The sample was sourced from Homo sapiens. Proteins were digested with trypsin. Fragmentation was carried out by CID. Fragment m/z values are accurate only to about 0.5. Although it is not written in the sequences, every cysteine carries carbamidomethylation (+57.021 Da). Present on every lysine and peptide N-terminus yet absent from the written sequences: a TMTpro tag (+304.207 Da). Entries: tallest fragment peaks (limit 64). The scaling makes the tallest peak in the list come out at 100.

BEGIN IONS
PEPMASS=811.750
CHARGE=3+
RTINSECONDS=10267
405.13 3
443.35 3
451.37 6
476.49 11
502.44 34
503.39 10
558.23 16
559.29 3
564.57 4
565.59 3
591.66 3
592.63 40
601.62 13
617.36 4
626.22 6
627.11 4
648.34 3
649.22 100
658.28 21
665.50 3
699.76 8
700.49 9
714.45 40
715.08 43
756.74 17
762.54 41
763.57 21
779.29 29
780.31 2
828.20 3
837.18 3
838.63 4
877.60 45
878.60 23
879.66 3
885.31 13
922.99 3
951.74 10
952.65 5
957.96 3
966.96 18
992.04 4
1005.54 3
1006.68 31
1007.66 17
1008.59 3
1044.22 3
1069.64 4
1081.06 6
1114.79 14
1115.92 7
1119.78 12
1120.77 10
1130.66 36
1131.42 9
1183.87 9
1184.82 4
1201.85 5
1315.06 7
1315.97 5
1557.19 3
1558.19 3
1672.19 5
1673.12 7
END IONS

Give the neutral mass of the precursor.
The expression (m/z − 1.00728) × 3 evaluates to 2432.228 Da.

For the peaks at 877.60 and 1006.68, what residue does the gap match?
Measured gap 129.08 versus residue mass 129.04: a match to glutamate (E).

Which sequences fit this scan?
QFEELYSLLEDPYPMVR 0.99

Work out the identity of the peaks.
- 476.49: b5++
- 502.44: y4
- 503.39: y4 13C
- 601.62: b7++
- 649.22: b8-H2O++
- 658.28: b8++
- 665.50: y5
- 714.45: b9++
- 762.54: y6
- 763.57: y6 13C
- 779.29: b10++
- 838.63: b4
- 877.60: y7
- 878.60: y7 13C
- 885.31: b12++
- 951.74: b5
- 952.65: b5 13C
- 966.96: b13++
- 1006.68: y8
- 1007.66: y8 13C
- 1114.79: b6
- 1115.92: b6 13C
- 1119.78: y9
- 1120.77: y9 13C
- 1183.87: b7-H2O
- 1201.85: b7

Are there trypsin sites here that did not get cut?
None.